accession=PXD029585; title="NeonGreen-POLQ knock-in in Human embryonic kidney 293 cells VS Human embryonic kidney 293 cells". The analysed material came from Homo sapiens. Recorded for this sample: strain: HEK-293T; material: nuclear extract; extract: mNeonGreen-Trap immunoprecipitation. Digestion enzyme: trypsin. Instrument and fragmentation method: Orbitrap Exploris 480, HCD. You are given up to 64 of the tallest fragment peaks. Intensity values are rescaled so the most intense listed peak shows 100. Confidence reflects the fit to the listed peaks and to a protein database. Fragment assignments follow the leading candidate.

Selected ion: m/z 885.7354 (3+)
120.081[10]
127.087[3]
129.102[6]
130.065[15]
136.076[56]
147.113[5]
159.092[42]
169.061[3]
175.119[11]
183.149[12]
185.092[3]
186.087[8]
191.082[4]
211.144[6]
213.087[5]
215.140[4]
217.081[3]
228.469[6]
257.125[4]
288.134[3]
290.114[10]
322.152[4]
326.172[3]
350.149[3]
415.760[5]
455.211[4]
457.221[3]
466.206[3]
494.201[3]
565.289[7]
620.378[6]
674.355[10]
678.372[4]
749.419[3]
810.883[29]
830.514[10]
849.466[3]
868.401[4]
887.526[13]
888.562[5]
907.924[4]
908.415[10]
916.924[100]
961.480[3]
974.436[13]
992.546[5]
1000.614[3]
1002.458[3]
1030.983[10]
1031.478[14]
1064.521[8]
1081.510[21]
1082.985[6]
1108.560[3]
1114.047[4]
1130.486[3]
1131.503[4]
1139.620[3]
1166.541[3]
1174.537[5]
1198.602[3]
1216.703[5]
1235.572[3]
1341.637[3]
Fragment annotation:
y_1: 175.12
y_7: 849.47
y_13++: 810.88
y_14++: 868.40
y_15++: 916.92
y_16++: 974.44
y_17++: 1030.98
y_18++: 1081.51
y_19++: 1174.54
b_4: 494.20
y_8-NH3: 961.48
y_9-NH3: 1108.56
y_15-H2O++: 907.92
y_15-NH3++: 908.42
b_3-H2O: 290.11
a_4: 466.21
internal DP-CO: 185.09
internal DP: 213.09
internal TL: 215.14
internal WT: 288.13
internal LDP: 326.17
internal YW: 350.15
immonium F: 120.08
immonium Y: 136.08
immonium W: 159.09
y_17++ isotope: 1031.48
Best candidate: GSYWTLDPDSYNMFENGSFLRR (very likely)
Theoretical neutral mass: 2654.1860 Da
Bond coverage: 9 of 21
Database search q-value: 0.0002
Precursor neutral mass: 2654.184 Da
Order not fixed by the main ion series: G1-Y3, S10-E15, N16-R21